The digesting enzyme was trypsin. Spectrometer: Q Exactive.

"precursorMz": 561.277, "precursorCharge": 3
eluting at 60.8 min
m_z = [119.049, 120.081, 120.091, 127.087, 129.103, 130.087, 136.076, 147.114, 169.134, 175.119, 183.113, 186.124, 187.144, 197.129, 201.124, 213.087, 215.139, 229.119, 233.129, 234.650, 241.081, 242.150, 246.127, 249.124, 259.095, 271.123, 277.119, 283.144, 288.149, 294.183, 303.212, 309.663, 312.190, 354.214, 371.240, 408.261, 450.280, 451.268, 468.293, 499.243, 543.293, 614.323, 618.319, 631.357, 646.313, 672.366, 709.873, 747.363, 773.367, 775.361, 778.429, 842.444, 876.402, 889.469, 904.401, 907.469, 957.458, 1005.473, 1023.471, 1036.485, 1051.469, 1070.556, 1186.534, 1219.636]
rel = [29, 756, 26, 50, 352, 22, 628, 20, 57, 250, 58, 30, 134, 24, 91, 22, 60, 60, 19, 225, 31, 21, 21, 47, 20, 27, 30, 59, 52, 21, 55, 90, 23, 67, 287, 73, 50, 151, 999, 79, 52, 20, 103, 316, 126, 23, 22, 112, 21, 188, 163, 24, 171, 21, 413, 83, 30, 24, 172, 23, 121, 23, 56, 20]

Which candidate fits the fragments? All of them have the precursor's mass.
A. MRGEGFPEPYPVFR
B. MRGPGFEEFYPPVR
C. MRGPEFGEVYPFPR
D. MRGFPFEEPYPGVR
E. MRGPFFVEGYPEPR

Candidate B: MRGPGFEEFYPPVR.

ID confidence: almost certain, 99%
Peaks accounted for: 468.29 = y(4), 120.08 = immonium F, 136.08 = immonium Y, 904.40 = b(8), 631.36 = y(5), 371.24 = y(3), 175.12 = y(1), 234.65 = y(4)²⁺, 775.36 = b(7), 1023.47 = a(9), 876.40 = a(8), 778.43 = y(6), 451.27 = y(4)-NH3, 646.31 = b(6), 1051.47 = b(9), 747.36 = a(7), 618.32 = a(6), 907.47 = y(7), 499.24 = b(5), 354.21 = y(3)-NH3, 169.13 = internal PV-CO, 288.15 = b(2), 450.28 = y(4)-H2O, 249.12 = internal FE-CO, 241.08 = internal EE-H2O, 186.12 = y(3)²⁺, 277.12 = internal FE, 271.12 = b(2)-NH3, 197.13 = internal PV, 294.18 = internal PPV, 259.10 = internal EE